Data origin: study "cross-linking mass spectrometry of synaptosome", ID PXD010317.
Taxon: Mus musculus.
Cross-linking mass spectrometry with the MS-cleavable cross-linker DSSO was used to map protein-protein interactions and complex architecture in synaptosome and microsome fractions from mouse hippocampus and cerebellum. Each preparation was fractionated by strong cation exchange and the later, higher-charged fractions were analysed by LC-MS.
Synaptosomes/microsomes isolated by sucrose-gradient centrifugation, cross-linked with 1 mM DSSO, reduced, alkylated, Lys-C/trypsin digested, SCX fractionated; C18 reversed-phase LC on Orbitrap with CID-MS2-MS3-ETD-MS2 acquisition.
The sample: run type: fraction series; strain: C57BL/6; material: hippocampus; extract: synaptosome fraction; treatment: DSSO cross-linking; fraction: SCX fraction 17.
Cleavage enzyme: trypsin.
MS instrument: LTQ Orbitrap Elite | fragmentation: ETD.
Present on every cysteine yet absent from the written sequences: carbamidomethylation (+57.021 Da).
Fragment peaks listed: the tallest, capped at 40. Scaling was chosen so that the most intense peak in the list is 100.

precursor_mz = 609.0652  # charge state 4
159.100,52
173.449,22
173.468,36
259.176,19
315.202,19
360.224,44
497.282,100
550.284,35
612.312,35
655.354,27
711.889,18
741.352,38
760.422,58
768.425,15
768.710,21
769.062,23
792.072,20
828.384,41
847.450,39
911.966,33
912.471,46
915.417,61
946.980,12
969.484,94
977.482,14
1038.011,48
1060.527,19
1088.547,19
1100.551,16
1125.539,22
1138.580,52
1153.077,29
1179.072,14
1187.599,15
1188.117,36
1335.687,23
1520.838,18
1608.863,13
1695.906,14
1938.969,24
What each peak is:
159.100: z1 +R
315.202: z2 +R
550.284: z9^2+
655.354: z11^2+ +LP
760.422: z13^2+ +LP
847.450: z15^2+ +SS
911.966: z16^2+ +E
969.484: z17^2+ +D
1038.011: z18^2+ +H
1088.547: z19^2+ +T
768.710: z20^3+ +Q
259.176: c2 +LQ
360.224: c3 +T
497.282: c4 +H
612.312: c5 +D
741.352: c6 +E
828.384: c7 +S
915.417: c8 +S
1125.539: c10 +LP
1335.687: c12 +LP
1060.527: c19^2+
1138.580: c20^2+ +R
1520.838: z13+H
1938.969: z17+H
912.471: z16^2+ M+1
Likeliest peptide: LQTHDESSLPLPQPSPFMPRR
Confidence: 99%
Other candidates: none close
Modified residues: none; Formula: C107H169N31O32S; Precursor error: +1.9 ppm; Order not shown by the fragments: L9-P10, L11-P12, Q13-P19